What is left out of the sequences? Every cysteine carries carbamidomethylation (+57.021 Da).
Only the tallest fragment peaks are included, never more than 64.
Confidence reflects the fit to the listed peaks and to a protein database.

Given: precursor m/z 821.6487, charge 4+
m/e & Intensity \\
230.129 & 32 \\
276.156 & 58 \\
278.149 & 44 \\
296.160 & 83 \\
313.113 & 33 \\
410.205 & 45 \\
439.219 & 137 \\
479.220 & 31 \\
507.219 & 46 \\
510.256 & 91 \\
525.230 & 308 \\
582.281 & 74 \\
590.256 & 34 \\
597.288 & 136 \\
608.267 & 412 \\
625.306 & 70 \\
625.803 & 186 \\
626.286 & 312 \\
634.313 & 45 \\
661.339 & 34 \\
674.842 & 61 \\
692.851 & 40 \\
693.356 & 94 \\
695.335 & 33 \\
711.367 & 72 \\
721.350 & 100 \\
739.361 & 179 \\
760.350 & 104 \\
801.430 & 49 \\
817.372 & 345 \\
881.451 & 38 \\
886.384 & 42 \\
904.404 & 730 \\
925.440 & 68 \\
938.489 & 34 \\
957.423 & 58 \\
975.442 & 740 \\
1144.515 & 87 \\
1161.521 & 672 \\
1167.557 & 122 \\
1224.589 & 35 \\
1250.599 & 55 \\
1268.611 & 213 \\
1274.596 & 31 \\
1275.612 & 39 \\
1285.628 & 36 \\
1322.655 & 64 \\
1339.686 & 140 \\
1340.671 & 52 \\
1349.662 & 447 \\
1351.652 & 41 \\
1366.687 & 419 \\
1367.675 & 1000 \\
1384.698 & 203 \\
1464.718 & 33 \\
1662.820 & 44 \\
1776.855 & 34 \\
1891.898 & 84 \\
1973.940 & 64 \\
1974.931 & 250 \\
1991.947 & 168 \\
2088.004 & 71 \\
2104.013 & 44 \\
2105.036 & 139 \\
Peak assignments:
ion	m/z
y_2+	276.16
y_3+	439.22
y_4+	510.26
y_5+	597.29
y_6+	760.35
y_7+	817.37
y_8+	904.40
y_9+	975.44
y_10+	1161.52
y_11+	1274.60
b_12+	1285.63
b_13+	1384.70
b_13++	692.85
b_27+++	925.44
y_9-H2O+	957.42
y_9-H2O++	479.22
b_8-NH3+	801.43
b_9-NH3+	938.49
b_11-NH3+	1167.56
b_12-NH3+	1268.61
b_12-H2O++	634.31
b_13-H2O+	1366.69
b_13-NH3+	1367.68
b_14-NH3+	1464.72
b_16-NH3+	1662.82
b_18-NH3+	1776.86
b_19-NH3+	1891.90
b_20-H2O+	1991.95
b_21-H2O+	2105.04
int. PPT-H2O	278.15
int. PPT	296.16
int. PPTGG	410.21
int. PPTGGD	525.23
Best hit: QPAGITHLHNDTVPPTGGDTLWASGYSAYEK [strong, 90%]
Modifications: none
Mass error: +2.3 ppm
Explained intensity: 66%
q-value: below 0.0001
Protein: TauD/TfdA-like domain-containing protein (SMACR_12729, A0A8S8ZL79)
Residues: 194-224
Observed mass: 3282.566 Da
Order taken from the database: Q1-T12, P14-T20, E30-K31

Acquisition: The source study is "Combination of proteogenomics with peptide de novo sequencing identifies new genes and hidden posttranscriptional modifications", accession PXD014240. Sample from Sordaria macrospora. Sample details: strain: R19027 (wild type); genotype: wild type; genome: PRJNA391581; material: mycelium; time: 7 days; medium: BMM liquid medium; method: trypsin digestion, pH 8. The enzyme used for digestion was trypsin.